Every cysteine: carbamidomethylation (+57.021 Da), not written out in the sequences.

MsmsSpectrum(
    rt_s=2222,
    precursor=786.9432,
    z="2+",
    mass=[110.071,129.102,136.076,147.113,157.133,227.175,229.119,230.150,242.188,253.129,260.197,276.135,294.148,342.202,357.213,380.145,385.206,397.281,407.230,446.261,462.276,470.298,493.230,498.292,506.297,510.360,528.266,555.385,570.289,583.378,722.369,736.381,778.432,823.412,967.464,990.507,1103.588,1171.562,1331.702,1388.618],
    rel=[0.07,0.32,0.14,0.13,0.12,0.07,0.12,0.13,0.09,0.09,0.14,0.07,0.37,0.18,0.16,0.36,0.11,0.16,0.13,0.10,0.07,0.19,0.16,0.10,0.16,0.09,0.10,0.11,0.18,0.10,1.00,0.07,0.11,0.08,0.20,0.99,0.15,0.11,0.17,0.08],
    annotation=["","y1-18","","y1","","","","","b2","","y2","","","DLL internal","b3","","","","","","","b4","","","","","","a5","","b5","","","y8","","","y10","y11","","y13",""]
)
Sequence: IKDLLPDGSLSSSIK
Reliability: confident
Mods: none | Chemical formula: C69H121N17O24 | Precursor error: -3.3 ppm | Matched intensity: 39% | Backbone bonds with an ion: 7 of 14 | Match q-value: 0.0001 | Observed mass: 1571.872 Da | Order not shown by the fragments: I1-K2, P6-D7, G8-S13

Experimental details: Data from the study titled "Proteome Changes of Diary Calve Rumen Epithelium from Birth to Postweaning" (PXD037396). Origin (species): Bos taurus. Experimental condition: strain: Holstein; material: rumen epithelium. The protein sample was treated with trypsin for digestion. Note that the data were acquired on Q Exactive HF with HCD fragmentation.